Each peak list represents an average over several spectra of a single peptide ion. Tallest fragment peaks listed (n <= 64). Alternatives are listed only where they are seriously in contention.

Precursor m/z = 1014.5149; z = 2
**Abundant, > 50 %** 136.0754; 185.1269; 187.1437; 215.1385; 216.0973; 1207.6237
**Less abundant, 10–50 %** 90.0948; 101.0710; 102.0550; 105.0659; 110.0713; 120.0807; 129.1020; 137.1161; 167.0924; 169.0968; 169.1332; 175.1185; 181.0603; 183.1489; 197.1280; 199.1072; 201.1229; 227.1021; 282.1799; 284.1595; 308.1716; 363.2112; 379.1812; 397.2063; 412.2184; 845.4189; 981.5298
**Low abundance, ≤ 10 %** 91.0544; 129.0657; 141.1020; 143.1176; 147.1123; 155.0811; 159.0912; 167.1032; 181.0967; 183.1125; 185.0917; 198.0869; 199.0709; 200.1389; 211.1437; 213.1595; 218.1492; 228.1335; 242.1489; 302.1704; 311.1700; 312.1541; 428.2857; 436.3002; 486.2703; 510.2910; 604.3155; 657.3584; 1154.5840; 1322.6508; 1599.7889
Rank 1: TISQLYDPEK(+8.01)GMFLPDR(+10.01) (very high, 99%)
Chemical formula: C78[13C]12H140N16[15N]6O28S
Calculated monoisotopic mass: 2027.0153 Da
Intensity explained: 63%
Source protein: Methionine--tRNA ligase (metG, P00959)
Stretches of unproven order: T1-I2, Q4-Y6, P8-E9, G11-M12, P15-D16
Interpreted peaks:
immonium Q 101.0710
immonium E 102.0550
immonium F 120.0807
immonium Y 136.0754
internal IS-H2O 183.1125
internal LP-CO 183.1489
y(1) 185.1269
a(2) 187.1437
b(2)-H2O 197.1280
internal SQ-H2O 198.0869
internal PE-CO 199.1072
internal IS 201.1229
internal LP 211.1437
b(2) 215.1385
internal SQ 216.0973
internal PE 227.1021
internal QL 242.1489
b(3)-H2O 284.1595
b(3) 302.1704
internal PEK(+8.01) 363.2112
y(3) 397.2063
b(4)-H2O 412.2184
y(4) 510.2910
y(10)(2+) 604.3155
y(5) 657.3584
y(7) 845.4189
y(8) 981.5298
y(10) 1207.6237
y(11) 1322.6508

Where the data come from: Source organism: Escherichia coli. Method used for fragmentation: HCD.